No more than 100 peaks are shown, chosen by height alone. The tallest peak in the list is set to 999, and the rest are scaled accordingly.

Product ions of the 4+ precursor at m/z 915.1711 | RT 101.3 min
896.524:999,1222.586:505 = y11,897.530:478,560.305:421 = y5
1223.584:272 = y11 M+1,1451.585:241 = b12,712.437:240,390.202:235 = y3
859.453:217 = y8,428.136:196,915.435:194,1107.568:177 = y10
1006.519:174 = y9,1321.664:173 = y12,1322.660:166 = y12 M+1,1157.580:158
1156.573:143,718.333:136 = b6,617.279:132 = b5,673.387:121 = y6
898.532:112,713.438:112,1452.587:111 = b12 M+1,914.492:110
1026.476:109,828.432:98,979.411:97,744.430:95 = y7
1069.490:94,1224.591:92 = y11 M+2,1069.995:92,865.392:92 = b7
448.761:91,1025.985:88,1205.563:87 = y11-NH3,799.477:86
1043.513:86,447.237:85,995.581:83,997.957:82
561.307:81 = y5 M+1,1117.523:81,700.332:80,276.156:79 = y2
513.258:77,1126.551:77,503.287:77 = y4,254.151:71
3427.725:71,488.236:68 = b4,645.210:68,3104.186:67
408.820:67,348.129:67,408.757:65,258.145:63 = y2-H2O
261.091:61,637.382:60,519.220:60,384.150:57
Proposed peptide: [+42.0106]-STKEETFNNENDIEGNTEEIVDTFDALGLNEK, probability 0.99
PTMs: acetylation on the N-terminus
Chemical formula: C154H237N39O64
Calculated mass: 3656.6490 Da
Explained intensity: 44%
Bonds covered: 16 of 31
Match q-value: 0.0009
Protein: RNA helicase (PF3D7_1468700, Q8IKF0)
Organism: Plasmodium falciparum
Neutral mass: 3656.655 Da
Stretches of unproven order: S1-E4, N8-D12, I13-I20, E31-K32

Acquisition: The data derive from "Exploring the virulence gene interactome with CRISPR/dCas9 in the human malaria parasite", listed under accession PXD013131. Species: Plasmodium falciparum 3D7. Experimental condition: strain: 3D7. Cleaved with trypsin. Tandem mass spectra were obtained on Q Exactive HF-X by means of HCD fragmentation.